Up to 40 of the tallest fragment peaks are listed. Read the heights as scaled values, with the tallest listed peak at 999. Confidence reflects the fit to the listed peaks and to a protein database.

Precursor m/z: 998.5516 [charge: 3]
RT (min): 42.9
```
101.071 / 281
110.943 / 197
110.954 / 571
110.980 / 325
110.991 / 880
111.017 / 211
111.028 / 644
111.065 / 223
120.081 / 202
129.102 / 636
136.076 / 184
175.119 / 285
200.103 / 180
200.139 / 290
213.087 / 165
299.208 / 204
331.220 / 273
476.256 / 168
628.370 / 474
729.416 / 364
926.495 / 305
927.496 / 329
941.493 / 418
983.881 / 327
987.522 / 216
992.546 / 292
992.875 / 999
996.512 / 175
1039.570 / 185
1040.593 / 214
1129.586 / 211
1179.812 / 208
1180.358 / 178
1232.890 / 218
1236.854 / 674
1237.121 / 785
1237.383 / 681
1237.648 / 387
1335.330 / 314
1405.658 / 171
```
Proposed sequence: MRIYKNITELIGGTPLLELTNYERR, tentative
Observed mass: 2992.633 Da
Explained peaks: parent-NH3+++ 992.875 | parent-H2O+++ 992.546 | y1+ 175.119 | y2+ 331.220 | y17++ 987.522 | immonium Y 136.076 | y7++ 476.256

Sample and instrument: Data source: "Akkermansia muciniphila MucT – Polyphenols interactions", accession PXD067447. The biological source of the sample is Akkermansia muciniphila ATCC BAA-835. Conditions of this sample: strain: MucT (ATCC BAA-835); material: cells; medium: basal medium; treatment: vehicle control; time: 21 h. Digestion enzyme: trypsin. Fragment spectra were generated by HCD and measured on Orbitrap Exploris 480.